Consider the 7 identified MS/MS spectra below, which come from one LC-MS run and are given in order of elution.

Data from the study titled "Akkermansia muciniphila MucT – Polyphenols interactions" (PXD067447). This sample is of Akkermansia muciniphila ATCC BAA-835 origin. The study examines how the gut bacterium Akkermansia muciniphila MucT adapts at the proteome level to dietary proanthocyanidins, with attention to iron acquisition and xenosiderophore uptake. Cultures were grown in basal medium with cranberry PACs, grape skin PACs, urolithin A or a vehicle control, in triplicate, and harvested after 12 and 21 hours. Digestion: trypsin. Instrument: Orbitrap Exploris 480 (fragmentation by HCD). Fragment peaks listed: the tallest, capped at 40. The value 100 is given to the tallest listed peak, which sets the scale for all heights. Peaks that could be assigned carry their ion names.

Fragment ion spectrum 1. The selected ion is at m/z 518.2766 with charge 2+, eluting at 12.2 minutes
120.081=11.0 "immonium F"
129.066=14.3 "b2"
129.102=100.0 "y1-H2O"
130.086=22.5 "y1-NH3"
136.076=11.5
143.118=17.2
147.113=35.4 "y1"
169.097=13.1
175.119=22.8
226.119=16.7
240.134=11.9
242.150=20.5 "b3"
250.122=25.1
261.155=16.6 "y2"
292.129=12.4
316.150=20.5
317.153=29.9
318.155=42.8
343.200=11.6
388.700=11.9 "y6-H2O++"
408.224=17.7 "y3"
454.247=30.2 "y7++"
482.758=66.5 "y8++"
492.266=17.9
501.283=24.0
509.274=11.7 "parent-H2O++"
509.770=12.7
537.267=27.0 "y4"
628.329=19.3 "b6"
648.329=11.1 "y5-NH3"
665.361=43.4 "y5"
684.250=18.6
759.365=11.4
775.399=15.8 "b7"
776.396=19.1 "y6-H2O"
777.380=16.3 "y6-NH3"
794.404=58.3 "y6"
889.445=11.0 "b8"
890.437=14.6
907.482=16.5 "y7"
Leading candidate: AGLEKEFNK, probability 99%
Elemental formula: C46H74N12O15
Theoretical neutral mass: 1034.5397 Da
Taxon: Akkermansia muciniphila
Residues whose order the peaks leave open: none

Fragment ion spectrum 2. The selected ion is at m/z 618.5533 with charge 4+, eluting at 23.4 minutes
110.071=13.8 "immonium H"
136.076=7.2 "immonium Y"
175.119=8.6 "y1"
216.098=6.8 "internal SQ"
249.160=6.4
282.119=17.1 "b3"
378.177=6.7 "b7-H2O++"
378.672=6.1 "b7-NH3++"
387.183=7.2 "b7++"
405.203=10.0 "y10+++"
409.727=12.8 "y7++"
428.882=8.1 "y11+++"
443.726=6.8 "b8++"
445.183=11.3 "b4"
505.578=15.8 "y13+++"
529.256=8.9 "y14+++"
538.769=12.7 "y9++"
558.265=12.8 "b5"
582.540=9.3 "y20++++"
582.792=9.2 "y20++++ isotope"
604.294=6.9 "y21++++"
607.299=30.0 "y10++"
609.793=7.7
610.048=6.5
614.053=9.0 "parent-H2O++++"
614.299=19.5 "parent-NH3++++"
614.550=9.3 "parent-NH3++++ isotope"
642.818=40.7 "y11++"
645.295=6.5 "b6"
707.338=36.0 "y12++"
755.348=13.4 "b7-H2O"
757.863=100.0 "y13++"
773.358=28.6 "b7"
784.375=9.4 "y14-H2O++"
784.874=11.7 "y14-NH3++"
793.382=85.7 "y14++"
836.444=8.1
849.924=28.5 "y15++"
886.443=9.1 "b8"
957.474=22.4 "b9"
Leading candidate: GSHYLSQLATEAHEESRETVAR, probability 99%
Elemental formula: C103H163N33O38
Theoretical neutral mass: 2470.1837 Da
Taxon: Akkermansia muciniphila
Residues whose order the peaks leave open: S16-A21

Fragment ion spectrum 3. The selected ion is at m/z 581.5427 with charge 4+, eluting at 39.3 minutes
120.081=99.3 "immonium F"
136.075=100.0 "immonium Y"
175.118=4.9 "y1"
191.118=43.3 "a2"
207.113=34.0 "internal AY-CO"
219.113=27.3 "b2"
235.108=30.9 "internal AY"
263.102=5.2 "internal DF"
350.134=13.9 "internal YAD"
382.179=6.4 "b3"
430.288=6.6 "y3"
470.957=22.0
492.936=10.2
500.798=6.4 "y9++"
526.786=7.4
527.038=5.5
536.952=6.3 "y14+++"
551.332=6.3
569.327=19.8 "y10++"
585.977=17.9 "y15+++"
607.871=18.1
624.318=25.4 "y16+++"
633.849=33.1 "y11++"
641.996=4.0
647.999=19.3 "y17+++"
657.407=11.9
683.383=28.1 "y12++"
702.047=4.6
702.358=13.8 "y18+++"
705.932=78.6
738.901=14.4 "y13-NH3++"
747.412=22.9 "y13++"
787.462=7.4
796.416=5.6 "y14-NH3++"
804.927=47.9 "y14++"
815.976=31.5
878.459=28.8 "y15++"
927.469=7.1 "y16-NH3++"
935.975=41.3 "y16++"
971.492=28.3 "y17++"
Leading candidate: FAYADFDQVEHALVTADRVR, probability 99%
Elemental formula: C104H155N29O32
Theoretical neutral mass: 2322.1393 Da
Taxon: Akkermansia muciniphila
Residues whose order the peaks leave open: F1-A2, A12-D17, R18-V19

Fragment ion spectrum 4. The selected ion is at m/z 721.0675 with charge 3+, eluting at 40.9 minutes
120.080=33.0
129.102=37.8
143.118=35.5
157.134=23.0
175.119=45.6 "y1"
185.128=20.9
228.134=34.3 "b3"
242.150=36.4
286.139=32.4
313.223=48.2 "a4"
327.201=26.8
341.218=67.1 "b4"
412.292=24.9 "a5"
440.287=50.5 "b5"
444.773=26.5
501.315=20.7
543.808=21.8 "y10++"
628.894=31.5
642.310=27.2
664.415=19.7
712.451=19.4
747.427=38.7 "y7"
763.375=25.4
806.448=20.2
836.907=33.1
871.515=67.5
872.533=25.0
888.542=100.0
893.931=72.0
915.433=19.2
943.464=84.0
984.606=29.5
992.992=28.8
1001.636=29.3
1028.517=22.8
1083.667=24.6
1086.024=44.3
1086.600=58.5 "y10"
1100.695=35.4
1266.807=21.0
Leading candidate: GAVLVEVYIMPEIPGHLPAR, probability 90%
Elemental formula: C100H161N25O26S
Theoretical neutral mass: 2160.1765 Da
Taxon: Akkermansia muciniphila
Residues whose order the peaks leave open: G1-V3, E6-M10, P11-I13, P14-A19

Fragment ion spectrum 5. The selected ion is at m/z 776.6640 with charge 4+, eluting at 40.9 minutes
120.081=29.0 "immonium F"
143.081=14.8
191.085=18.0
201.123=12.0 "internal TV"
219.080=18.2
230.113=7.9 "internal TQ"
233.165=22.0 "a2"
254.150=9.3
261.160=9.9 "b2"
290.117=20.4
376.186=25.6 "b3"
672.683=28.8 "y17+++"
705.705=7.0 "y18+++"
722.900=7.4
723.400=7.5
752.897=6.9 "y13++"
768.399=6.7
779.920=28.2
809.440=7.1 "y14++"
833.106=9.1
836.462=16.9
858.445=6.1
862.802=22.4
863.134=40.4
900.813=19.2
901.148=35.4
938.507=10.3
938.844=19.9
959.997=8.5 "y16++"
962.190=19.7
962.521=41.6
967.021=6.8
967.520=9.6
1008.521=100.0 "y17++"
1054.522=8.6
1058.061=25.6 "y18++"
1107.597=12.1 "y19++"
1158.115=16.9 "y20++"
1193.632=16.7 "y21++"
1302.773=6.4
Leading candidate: FLDLTQATVVPDWLECDRDKLTGKIAR, probability 90%
Elemental formula: C138H223N37O42S
Theoretical neutral mass: 3102.6172 Da
Taxon: Akkermansia muciniphila
Residues whose order the peaks leave open: F1-L2, L4-Q6, D12-W13, E15-R27

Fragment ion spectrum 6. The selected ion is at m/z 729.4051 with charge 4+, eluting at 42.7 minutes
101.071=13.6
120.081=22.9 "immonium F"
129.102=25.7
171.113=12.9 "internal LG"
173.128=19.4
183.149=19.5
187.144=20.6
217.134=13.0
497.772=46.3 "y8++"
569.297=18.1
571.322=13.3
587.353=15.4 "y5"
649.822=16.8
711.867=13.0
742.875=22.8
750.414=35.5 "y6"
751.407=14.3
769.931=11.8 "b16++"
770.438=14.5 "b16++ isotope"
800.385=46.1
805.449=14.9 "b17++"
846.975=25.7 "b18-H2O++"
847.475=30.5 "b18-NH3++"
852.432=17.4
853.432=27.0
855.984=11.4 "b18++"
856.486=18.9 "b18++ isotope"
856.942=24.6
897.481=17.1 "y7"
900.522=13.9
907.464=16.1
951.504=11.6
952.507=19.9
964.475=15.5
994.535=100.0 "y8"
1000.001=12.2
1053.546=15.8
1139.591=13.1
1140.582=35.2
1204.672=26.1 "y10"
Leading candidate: TRAAEGKNVVLGLATGATPLPFYAELVR, probability 90%
Elemental formula: C132H216N36O38
Theoretical neutral mass: 2913.6076 Da
Taxon: Akkermansia muciniphila
Residues whose order the peaks leave open: T1-G16, P19-L20, A24-R28

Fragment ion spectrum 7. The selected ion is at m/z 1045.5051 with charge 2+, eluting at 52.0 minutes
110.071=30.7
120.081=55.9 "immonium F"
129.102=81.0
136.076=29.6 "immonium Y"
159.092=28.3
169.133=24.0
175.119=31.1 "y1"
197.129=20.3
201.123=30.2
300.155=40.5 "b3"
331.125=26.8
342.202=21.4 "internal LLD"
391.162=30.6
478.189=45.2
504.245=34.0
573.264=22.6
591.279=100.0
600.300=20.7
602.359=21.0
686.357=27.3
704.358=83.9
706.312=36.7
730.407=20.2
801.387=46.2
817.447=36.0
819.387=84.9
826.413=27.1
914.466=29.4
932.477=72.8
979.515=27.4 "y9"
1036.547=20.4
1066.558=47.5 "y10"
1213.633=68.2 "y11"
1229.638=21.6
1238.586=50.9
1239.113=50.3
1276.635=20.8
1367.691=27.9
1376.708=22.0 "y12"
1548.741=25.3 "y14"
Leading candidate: IADIEDGYFSGLLDFASTR, probability 90%
Elemental formula: C94H140N22O32
Theoretical neutral mass: 2089.0004 Da
Taxon: Akkermansia muciniphila
Residues whose order the peaks leave open: I1-D3, I4-E5, D6-G7, G11-T18